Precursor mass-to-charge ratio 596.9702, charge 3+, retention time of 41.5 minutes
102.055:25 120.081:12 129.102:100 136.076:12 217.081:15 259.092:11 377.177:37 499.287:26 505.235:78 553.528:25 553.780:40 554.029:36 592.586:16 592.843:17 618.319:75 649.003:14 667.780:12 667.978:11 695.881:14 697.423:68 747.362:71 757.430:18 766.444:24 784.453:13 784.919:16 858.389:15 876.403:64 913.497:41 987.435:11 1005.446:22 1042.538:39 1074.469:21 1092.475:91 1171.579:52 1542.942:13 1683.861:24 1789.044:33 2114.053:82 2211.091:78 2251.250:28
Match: KEIQVVSEEELQRDS, probability 99%
Backbone bonds with an ion: 10 of 14; From protein: Golgi membrane protein 1 (GOLM1, A0AAA9SKW7); Residues: 326-340; Stretches of unproven order: K1-Q4
Peaks accounted for: 102.06 immonium E, 217.08 internal-SE, 259.09 internal-EE, 377.18 y3, 499.29 b4, 505.24 y4, 618.32 y5, 697.42 b6, 747.36 y6, 766.44 b7-H2O, 784.45 b7, 784.92 b13^2, 858.39 y7-H2O, 876.40 y7, 913.50 b8, 987.44 y8-H2O, 1005.45 y8, 1042.54 b9, 1074.47 y9-H2O, 1092.48 y9, 1171.58 b10, 1683.86 b14

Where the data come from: The sample was obtained from Bos taurus. Was there a digestion step? No, the peptides were measured without protease treatment.